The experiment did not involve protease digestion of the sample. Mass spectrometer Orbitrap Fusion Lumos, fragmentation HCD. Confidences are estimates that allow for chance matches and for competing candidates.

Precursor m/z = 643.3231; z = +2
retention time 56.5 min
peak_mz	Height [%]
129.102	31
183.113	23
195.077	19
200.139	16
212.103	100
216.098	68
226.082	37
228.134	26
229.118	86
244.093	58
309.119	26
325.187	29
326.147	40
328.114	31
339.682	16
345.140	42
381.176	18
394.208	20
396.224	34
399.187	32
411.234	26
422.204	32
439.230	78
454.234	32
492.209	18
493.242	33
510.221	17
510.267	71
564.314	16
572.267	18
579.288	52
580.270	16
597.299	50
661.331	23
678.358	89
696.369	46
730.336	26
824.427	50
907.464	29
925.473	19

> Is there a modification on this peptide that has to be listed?
None.

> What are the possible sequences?
NPNIASVQTNEV (near certain, 99%)

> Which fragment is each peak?
212.10 [b2], 678.36 [b7-H2O], 229.12 [y2-H2O], 439.23 [b4], 510.27 [b5], 216.10 [int. TN], 244.09 [int. NE], 579.29 [b6-H2O], 824.43 [b8], 597.30 [b6], 696.37 [b7], 345.14 [int. TNE], 326.15 [b3], 226.08 [int. NE-H2O], 396.22 [int. PNIA], 493.24 [b5-NH3], 422.20 [b4-NH3], 907.46 [b9-H2O], 325.19 [int. PNI], 411.23 [a4], 309.12 [b3-NH3], 228.13 [int. NI], 195.08 [b2-NH3], 925.47 [b9], 572.27 [y5-H2O], 580.27 [b6-NH3], 200.14 [int. NI-CO]

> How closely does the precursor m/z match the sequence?
From the calculated m/z, 643.3228, an error of +0.5 ppm follows.